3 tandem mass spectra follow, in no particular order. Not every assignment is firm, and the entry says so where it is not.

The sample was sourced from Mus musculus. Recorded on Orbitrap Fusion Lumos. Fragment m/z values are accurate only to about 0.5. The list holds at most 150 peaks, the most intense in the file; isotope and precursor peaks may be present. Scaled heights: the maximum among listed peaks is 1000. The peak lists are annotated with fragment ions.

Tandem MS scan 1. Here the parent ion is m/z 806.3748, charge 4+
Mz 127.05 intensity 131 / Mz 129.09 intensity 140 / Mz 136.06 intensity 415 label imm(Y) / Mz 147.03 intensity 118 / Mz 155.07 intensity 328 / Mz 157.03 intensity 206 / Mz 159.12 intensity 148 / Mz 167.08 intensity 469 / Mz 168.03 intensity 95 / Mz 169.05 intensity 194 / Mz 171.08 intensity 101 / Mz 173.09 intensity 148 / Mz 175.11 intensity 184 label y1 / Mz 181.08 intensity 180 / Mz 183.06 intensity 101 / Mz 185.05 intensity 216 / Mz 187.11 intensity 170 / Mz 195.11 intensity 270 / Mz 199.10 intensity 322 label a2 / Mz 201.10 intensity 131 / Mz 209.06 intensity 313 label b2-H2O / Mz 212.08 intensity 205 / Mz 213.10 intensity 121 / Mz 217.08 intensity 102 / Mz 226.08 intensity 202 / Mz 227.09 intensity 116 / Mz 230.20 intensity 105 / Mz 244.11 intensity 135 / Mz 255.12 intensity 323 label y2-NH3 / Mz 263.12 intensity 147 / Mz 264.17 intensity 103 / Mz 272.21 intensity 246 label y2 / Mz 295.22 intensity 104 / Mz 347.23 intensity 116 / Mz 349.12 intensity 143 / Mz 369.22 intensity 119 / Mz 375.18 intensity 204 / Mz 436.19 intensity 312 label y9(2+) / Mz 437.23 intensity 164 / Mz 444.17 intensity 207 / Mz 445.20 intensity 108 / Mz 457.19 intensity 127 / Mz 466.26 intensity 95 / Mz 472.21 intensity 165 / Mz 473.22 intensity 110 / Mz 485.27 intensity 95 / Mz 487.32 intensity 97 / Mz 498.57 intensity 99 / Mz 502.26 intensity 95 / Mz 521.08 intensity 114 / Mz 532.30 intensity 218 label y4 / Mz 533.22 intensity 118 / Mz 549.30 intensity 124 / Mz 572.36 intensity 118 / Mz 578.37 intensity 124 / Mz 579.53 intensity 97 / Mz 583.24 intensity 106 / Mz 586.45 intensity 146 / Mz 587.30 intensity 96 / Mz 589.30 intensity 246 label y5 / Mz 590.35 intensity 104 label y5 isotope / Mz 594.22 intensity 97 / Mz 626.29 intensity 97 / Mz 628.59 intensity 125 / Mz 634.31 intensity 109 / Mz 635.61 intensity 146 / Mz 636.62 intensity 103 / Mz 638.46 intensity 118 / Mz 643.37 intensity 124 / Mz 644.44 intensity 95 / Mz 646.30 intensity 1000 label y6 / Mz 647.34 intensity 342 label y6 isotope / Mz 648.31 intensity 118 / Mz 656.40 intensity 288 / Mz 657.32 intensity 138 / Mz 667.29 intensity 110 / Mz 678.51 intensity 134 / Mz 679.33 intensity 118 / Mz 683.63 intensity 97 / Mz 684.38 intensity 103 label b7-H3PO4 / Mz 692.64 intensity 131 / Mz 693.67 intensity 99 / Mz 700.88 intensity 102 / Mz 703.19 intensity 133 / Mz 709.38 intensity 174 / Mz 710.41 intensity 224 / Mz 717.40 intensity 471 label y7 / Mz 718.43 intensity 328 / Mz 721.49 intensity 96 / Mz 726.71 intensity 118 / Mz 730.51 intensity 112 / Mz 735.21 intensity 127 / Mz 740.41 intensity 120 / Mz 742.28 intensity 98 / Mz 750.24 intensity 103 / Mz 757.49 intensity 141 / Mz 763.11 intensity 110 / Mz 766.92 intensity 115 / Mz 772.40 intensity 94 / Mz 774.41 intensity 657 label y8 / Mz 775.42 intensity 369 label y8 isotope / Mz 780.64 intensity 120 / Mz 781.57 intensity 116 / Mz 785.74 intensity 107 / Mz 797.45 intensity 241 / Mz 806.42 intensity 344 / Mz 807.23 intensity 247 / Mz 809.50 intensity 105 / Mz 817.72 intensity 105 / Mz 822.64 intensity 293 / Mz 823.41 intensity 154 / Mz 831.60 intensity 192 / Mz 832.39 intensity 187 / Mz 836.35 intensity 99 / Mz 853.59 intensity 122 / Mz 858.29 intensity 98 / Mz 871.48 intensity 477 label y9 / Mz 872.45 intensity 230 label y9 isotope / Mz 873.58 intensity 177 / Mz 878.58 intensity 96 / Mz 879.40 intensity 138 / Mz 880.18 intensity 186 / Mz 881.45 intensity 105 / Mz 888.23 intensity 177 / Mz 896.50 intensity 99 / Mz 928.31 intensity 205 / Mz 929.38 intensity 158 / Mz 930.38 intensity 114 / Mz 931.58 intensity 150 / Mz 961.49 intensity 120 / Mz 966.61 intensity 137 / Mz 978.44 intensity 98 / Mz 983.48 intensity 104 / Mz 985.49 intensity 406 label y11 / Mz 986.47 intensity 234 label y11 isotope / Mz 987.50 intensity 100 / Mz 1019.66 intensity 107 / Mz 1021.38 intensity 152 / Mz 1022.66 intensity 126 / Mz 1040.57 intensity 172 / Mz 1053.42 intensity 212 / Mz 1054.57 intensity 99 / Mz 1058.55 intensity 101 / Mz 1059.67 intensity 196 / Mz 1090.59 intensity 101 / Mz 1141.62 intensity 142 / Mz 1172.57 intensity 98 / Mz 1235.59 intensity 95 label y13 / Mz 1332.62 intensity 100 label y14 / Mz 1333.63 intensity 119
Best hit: EPPS(+79.97)PPPSEHLYHQTLPSYGGPGAGGPYPR, 90%

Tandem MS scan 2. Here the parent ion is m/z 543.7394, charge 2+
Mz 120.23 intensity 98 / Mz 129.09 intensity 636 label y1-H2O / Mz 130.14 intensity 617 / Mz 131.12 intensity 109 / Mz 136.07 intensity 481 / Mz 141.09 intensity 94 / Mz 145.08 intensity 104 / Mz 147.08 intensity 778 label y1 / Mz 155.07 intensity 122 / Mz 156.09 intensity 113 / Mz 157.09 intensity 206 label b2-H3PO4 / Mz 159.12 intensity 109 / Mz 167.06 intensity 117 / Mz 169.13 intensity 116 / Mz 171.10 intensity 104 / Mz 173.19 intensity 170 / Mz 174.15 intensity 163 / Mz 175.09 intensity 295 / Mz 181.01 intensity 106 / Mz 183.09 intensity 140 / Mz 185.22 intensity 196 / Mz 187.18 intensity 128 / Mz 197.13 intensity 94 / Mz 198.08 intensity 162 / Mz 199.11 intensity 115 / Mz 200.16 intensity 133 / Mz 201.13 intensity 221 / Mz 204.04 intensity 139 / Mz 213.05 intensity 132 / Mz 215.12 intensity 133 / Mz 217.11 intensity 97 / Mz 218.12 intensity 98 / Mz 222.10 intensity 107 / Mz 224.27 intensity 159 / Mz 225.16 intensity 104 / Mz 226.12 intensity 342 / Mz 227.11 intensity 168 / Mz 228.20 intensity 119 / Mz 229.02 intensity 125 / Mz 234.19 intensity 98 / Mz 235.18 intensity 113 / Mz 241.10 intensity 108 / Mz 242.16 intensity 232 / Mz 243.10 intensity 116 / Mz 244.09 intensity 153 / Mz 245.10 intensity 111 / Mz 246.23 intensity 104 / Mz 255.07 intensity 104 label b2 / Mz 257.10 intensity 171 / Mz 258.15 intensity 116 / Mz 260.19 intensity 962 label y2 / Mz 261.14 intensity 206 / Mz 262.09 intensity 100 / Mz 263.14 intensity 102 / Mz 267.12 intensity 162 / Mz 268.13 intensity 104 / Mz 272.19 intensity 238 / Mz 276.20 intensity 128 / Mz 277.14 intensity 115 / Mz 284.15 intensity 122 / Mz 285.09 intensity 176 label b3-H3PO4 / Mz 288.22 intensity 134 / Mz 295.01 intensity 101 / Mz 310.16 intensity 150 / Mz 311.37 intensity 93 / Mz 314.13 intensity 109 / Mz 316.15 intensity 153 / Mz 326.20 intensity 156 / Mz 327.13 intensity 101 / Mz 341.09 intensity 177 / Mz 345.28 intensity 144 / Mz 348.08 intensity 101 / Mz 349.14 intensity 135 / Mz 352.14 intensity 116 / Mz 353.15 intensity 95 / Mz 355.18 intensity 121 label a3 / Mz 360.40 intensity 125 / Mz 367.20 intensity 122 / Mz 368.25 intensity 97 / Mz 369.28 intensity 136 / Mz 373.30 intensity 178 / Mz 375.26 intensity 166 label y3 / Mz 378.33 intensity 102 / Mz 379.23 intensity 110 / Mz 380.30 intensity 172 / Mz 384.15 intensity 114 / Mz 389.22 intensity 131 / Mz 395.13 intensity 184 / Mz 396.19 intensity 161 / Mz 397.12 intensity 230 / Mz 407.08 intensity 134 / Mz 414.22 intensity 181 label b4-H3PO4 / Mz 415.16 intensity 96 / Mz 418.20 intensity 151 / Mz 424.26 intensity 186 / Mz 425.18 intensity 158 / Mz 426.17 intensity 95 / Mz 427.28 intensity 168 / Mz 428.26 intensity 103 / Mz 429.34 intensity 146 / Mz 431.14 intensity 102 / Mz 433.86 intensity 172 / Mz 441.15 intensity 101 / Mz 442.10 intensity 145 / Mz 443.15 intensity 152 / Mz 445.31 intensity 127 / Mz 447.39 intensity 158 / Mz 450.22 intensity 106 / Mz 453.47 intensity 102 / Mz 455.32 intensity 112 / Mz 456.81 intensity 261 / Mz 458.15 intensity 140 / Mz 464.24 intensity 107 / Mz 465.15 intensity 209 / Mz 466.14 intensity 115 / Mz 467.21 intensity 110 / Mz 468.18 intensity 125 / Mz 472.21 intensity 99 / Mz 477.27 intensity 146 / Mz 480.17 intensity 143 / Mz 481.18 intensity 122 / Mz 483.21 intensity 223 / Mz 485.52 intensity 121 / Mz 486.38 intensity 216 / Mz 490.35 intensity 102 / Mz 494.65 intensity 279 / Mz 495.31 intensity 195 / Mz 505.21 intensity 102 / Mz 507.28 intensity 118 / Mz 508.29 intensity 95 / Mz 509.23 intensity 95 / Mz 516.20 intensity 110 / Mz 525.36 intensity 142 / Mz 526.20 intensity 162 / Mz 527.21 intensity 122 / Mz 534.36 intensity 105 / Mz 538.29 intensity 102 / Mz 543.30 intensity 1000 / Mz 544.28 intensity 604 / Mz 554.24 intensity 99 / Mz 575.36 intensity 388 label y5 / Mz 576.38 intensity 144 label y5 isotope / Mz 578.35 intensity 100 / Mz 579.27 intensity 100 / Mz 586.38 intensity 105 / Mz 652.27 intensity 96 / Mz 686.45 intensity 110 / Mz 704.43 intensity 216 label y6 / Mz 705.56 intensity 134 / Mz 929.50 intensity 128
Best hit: S(+79.97)SQESLDIK, 65%; else SS(+79.97)QESLDIK, 30%
Positional isomers that this scan does not fully resolve.

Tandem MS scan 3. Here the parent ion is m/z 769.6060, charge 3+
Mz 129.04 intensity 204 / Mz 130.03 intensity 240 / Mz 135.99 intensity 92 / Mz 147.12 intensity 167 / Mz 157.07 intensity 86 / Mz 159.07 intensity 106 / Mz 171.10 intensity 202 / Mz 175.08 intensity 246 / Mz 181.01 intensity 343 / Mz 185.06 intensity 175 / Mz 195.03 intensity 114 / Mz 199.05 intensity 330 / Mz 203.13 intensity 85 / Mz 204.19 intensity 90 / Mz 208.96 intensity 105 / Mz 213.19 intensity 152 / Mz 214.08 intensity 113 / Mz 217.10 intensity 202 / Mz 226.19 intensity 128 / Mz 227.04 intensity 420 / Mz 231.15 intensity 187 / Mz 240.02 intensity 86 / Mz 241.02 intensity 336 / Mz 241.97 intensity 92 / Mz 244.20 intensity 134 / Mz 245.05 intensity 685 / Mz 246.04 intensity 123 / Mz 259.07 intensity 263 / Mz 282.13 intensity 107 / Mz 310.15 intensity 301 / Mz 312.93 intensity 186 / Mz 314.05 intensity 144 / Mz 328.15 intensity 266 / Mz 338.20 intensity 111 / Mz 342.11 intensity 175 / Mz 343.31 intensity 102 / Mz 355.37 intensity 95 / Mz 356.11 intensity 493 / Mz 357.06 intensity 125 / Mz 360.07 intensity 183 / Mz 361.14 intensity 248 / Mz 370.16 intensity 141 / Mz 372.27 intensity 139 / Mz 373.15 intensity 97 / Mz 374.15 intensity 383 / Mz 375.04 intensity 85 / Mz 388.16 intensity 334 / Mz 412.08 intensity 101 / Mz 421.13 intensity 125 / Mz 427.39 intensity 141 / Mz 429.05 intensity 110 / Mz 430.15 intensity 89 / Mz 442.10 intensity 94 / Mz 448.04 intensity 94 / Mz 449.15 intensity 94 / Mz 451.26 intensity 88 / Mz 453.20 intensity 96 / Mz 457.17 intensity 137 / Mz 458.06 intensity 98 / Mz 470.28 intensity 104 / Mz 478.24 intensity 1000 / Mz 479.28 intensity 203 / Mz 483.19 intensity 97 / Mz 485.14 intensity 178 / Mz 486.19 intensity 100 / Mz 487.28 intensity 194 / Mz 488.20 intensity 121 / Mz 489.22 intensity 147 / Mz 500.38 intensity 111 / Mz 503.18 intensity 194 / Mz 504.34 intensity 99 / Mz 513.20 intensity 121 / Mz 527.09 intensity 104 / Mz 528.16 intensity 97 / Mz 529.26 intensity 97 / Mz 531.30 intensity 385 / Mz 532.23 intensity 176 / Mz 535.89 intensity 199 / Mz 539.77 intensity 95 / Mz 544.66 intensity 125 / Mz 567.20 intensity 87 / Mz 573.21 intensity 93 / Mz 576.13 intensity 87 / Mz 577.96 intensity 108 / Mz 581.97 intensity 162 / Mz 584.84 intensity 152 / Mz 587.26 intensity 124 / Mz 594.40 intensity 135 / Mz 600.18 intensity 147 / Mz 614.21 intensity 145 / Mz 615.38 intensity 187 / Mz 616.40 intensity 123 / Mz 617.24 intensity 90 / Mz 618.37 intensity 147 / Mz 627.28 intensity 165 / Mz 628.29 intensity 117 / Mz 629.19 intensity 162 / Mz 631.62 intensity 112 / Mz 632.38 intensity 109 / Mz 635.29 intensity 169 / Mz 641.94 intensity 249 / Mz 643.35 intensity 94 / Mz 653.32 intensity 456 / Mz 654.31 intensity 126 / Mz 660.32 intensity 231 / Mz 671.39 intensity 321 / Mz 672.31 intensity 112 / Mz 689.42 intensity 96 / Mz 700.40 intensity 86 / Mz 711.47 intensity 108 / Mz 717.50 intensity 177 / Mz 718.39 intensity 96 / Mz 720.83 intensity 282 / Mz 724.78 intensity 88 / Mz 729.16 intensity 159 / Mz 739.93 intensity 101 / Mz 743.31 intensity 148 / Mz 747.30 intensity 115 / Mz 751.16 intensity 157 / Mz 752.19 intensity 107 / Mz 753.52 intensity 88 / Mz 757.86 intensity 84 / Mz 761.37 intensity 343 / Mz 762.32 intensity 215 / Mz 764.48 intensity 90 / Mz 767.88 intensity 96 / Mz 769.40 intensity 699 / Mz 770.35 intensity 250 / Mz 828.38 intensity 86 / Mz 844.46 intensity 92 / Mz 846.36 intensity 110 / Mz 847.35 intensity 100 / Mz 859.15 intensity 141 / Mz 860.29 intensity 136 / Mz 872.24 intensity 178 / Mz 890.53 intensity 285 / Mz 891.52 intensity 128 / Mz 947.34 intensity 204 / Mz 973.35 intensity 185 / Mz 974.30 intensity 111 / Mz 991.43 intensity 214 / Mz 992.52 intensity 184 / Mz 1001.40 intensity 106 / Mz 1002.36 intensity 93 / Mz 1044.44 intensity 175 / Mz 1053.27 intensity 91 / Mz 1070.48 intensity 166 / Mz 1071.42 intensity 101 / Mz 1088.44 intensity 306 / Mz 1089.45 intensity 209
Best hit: no reliable match